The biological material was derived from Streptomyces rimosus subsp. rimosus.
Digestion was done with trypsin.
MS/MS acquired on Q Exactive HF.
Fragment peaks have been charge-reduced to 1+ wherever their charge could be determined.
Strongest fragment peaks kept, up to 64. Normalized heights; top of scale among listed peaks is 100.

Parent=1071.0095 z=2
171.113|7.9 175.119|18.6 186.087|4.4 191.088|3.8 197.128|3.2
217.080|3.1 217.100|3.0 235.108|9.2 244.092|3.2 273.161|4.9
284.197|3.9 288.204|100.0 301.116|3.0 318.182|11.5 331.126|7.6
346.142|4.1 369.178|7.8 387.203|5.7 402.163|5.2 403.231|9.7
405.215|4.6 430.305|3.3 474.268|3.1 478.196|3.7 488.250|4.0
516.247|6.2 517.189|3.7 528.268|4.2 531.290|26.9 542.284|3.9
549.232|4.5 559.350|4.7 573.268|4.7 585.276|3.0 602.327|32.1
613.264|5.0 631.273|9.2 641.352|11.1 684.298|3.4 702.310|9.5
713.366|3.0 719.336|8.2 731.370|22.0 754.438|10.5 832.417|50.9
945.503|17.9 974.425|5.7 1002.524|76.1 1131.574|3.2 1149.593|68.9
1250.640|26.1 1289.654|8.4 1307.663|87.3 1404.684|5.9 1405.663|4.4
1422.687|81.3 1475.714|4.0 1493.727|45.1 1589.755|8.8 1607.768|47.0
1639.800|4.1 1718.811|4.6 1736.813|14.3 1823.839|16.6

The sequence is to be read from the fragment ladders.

The 2+ precursor ion, m/z 1071.0095, has neutral mass 2140.004 Da.

y ladder as read from the C-terminus, with water plus a proton (19.018) as the base:
y1 175.119: +156.101 = R
y2 288.204: +113.085 = L/I
y3 403.231: +115.027 = D
y4 474.268: +71.037 = A
y5 531.290: +57.022 = G
y6 602.327: +71.037 = A
y7 731.370: +129.043 = E
y8 832.417: +101.047 = T
y9 945.503: +113.086 = L/I
y10 1002.524: +57.021 = G
y11 1149.593: +147.069 = F
y12 1250.640: +101.047 = T
y13 1307.663: +57.023 = G
y14 1422.687: +115.024 = D
y15 1493.727: +71.040 = A
y16 1607.768: +114.041 = N
y17 1736.813: +129.045 = E
y18 1823.839: +87.026 = S
Intact peptide (MH+) less the final y ion: 317.17 = an open gap

The b-ion series, read from the N-terminus, with a start of 1.007 (one proton):
b2 171.113: +170.106 = a mass that would fit A + V, or G + L/I
b3 318.182: +147.069 = F
b4 405.215: +87.033 = S
b ion 719.336: +314.121 = a mass that would fit Q + W

That gives <170.106>FSENADGTFGLTEAGADLR; these steps do not settle the rest. Read L as L or I.

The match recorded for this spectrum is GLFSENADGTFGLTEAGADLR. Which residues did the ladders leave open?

GL weighs 170.106, for the gap of 170.106.
Calculated mass 2140.007 Da; observed 2140.004 Da.

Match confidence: 99%
Interpreted peaks: b2 171.11, y1 175.12, int. NA 186.09, int. SE 217.08, int. FS 235.11, int. EN 244.09, y2 288.20, int. NAD 301.12, b3 318.18, int. SEN 331.13, b4-H2O 387.20, int. SENA 402.16, y3 403.23, b4 405.22, y4 474.27, int. FSEN 478.20, b5-H2O 516.25, y5 531.29, y6 602.33, b6-NH3 631.27, b7-NH3 702.31, y7-H2O 713.37, b7 719.34, y7 731.37, y8 832.42, y9 945.50, b10-H2O 974.43, y10 1002.52, y11-H2O 1131.57, y11 1149.59, y12 1250.64, y13-H2O 1289.65, y13 1307.66, y14-H2O 1404.68, y14-NH3 1405.66, y14 1422.69, y15-H2O 1475.71, y15 1493.73, y16-H2O 1589.76, y16 1607.77, y17-H2O 1718.81, y17 1736.81, y18 1823.84